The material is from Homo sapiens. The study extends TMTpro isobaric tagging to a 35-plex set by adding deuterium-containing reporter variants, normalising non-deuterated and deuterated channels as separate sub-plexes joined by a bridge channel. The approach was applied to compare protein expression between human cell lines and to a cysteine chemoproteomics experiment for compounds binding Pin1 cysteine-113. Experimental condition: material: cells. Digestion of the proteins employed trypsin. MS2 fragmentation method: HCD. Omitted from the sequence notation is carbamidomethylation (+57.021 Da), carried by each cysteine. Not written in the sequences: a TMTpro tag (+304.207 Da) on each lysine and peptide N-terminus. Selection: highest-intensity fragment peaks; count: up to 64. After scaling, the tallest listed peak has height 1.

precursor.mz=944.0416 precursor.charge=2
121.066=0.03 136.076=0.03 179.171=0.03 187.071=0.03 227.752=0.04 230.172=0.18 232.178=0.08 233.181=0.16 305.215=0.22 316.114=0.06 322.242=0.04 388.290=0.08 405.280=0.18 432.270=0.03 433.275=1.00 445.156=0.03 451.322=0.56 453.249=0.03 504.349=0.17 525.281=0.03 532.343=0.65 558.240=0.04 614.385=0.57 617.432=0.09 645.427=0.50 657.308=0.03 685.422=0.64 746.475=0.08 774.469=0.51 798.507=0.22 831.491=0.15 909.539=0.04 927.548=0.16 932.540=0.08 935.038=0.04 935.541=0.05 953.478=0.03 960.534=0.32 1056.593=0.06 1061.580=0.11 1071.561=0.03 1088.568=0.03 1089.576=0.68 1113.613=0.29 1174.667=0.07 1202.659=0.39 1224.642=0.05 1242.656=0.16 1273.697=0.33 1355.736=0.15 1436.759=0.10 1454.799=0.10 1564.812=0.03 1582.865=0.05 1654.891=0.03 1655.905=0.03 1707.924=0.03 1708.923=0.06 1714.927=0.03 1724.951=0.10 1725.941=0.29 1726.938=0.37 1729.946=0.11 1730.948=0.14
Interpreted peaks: [(433.275, "b1"), (1089.576, "b7"), (532.343, "b2"), (685.422, "y3"), (614.385, "y2"), (451.322, "y1"), (774.469, "b4"), (645.427, "b3"), (1202.659, "b8"), (1273.697, "b9"), (960.534, "b6"), (1113.613, "y7"), (305.215, "whole tag"), (798.507, "y4"), (405.280, "a1"), (504.349, "a2"), (927.548, "y5"), (1242.656, "y8"), (1355.736, "y9"), (831.491, "b5"), (1061.580, "a7"), (1436.759, "b10"), (1454.799, "y10"), (617.432, "a3"), (746.475, "a4"), (932.540, "a6"), (1174.667, "a8"), (1056.593, "y6"), (316.114, "int(EGE)"), (935.541, "precursor-18^2+ isotope"), (1224.642, "y8-18"), (935.038, "precursor-18^2+"), (909.539, "y5-18"), (136.076, "Y immonium"), (1071.561, "b7-18"), (187.071, "int(EG)"), (445.156, "int(EGEE)")]
Possible peptides:
  QVLEGEEIAYK 0.99
Calculated monoisotopic mass: 1886.0646 Da
Precursor mass error: +2.1 ppm
Matched intensity: 81%
Bonds covered: 10 of 10
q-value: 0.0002
Measured neutral mass: 1886.069 Da
Order taken from the database: none